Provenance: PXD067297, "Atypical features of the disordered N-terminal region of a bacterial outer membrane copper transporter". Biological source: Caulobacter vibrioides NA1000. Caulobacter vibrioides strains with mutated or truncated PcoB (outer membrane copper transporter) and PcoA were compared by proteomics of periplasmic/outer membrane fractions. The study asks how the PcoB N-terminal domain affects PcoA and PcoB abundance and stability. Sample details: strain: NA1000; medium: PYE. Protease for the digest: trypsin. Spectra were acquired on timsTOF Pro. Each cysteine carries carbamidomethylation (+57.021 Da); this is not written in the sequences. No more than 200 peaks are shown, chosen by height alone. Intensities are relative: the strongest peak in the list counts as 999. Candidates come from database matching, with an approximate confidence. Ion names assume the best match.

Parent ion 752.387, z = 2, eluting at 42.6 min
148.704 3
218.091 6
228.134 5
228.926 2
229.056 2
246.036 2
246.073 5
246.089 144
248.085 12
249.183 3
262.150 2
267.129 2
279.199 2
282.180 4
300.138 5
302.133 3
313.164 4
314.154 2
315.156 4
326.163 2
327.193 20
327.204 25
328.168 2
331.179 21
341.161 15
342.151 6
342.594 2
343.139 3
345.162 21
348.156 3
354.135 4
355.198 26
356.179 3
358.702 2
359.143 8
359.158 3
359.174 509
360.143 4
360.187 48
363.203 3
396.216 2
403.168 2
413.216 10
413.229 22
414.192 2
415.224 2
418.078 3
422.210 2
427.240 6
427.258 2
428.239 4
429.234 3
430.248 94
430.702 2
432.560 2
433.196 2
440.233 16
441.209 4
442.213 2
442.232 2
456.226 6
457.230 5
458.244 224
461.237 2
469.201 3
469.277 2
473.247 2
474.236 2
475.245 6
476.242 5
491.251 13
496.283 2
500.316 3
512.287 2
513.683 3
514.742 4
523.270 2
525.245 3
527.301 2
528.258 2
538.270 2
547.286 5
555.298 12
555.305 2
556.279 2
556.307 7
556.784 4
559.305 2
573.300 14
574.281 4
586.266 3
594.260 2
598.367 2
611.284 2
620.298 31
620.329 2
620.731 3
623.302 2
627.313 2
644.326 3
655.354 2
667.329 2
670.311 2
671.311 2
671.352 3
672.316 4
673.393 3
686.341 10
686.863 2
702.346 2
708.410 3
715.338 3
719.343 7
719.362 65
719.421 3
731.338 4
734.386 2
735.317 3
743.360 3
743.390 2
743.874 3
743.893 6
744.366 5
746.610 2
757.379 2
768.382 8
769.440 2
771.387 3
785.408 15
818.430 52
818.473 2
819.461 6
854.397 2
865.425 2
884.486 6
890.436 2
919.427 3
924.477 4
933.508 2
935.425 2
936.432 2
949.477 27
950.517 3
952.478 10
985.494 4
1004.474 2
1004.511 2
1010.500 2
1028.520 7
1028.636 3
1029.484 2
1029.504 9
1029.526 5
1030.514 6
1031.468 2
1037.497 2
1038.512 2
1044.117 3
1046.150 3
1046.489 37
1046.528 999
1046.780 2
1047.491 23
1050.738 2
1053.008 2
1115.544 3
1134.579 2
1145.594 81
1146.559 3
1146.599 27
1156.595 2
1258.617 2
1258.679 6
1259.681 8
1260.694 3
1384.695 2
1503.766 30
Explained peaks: 262.15: y2, 363.20: y3, 491.25: y4, 620.30: y5, 719.36: y6, 360.19: y6 2+, 818.43: y7, 949.48: y8, 475.25: y8 2+, 1046.53: y9, 1145.59: y10, 573.30: y10 2+, 1258.68: y11, 686.86: y12 2+, 246.09: b2, 359.17: b3, 458.24: b4, 555.30: b5, 686.34: b6, 785.41: b7, 884.49: b8, 473.25: y4-H2O, 474.24: y4-NH3, 702.35: y6-NH3, 1028.52: y9-H2O, 1029.50: y9-NH3, 341.16: b3-H2O, 342.15: b3-NH3, 440.23: b4-H2O, 441.21: b4-NH3, 538.27: b5-NH3, 768.38: b7-NH3, 331.18: a3, 430.25: a4, 527.30: a5, 743.39: prec-H2O 2+, 743.87: prec-NH3 2+, 1503.77: prec, 228.13: internal-NL, 327.20: internal-NLV, 328.17: internal-VPM, 556.28: internal-PMVVE, 442.21: b4-NH3 iso1, 1030.51: y9-NH3 iso1, 1146.60: y10 iso1, 1259.68: y11 iso1, 1260.69: y11 iso2
Hits:
  MNLVPMVVEQTSR (confidence 0.99)
Elemental formula: C63H110N18O20S2
Calculated monoisotopic mass: 1502.7585 Da
Intensity explained: 83%
Backbone bonds with an ion: 11 of 12
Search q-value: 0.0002
Protein: ATP-dependent Clp protease proteolytic subunit (clpP, B8GX16)
Protein positions: 9-21
Specificity: one end was not made by the enzyme